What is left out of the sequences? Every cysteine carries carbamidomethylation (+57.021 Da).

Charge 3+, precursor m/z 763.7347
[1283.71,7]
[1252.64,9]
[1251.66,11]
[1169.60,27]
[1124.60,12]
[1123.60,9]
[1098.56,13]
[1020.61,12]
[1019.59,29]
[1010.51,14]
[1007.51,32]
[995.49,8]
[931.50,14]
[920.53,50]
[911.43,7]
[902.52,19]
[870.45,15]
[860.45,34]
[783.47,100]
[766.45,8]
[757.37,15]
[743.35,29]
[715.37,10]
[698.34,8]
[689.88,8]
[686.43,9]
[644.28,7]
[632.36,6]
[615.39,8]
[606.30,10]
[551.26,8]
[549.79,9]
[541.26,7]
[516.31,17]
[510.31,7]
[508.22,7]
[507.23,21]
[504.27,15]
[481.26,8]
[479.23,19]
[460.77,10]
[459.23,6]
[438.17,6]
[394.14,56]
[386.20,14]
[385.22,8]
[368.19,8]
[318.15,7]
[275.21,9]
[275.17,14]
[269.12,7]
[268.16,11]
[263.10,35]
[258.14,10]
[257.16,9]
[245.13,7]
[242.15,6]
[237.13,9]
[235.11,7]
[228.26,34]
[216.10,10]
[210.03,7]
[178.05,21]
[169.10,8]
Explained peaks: 216.10: b2; 275.21: y2; 504.27: y9^2; 541.26: b10-NH3^2; 549.79: b10^2; 644.28: b6; 715.37: b13^2; 757.37: b7; 860.45: y8; 870.45: b8; 1007.51: y9; 1098.56: b10; 1169.60: b11
Possible identities:
  NTSFHGILLDALFGEDNAVKK [90%]
Modified residues: none
Formula: C103H161N27O32
Precursor mass error: +0.9 ppm
Bonds covered: 9 of 20

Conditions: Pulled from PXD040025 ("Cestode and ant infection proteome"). Derived from Temnothorax nylanderi. Digestion was done with trypsin. Mass spectrometer Q Exactive HF, fragmentation HCD.